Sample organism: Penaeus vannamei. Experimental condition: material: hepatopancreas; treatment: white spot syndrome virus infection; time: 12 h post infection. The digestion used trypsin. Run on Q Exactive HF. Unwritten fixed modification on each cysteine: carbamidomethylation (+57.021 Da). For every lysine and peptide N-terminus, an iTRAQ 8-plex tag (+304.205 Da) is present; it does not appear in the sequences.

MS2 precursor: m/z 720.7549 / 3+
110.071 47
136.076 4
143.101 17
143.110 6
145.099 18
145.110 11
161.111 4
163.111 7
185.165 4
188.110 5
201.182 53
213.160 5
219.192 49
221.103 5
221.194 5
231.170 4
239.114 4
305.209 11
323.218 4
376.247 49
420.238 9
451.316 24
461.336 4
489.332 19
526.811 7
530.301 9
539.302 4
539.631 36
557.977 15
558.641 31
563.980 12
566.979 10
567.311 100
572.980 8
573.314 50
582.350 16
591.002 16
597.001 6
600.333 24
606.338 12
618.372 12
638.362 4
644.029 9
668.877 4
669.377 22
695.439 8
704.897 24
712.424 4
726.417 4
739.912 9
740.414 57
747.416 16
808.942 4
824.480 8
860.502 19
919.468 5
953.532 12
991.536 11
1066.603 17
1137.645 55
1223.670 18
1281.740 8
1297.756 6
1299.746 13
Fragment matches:
  231.170 y2
  420.238 b1
  526.811 b4^2
  669.377 b7^2
  704.897 b8^2
  740.414 b9^2
  808.942 b10^2
  213.160 y2-H2O
  110.071 H immonium
  305.209 cleaved tag
Shortlist:
1. DKAEGIDAAHTVLVL (moderate, 65%)
Measured neutral mass: 2159.243 Da